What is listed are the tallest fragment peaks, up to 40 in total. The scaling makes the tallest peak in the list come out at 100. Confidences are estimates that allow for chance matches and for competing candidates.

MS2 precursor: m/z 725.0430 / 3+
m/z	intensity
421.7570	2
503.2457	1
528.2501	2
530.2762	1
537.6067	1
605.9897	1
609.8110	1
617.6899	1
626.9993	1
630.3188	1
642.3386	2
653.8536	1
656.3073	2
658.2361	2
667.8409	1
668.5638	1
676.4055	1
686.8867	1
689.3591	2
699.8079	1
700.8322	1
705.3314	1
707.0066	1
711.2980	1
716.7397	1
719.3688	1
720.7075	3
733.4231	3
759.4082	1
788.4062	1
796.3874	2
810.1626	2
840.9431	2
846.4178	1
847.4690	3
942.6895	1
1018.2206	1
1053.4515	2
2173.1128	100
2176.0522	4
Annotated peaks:
y7 676.4055
y8 733.4231
y9 847.4690
y15++ 759.4082
b6 656.3073
parent-NH3+++ 719.3688
parent 2173.1128
Peptide call: [Gln->pyro-Glu]-QKGPDFLVTEVENGGSLGSKK (60%) / another sequence or form (40%)

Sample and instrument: The biological source of the sample is Bos taurus. Experimental condition: material: feces; setting: rewilded free-ranging herd, forest and coastal foraging; extract: microbial cell protein, in-gel tryptic digest. The proteins underwent trypsin digestion. MS instrument: timsTOF Pro.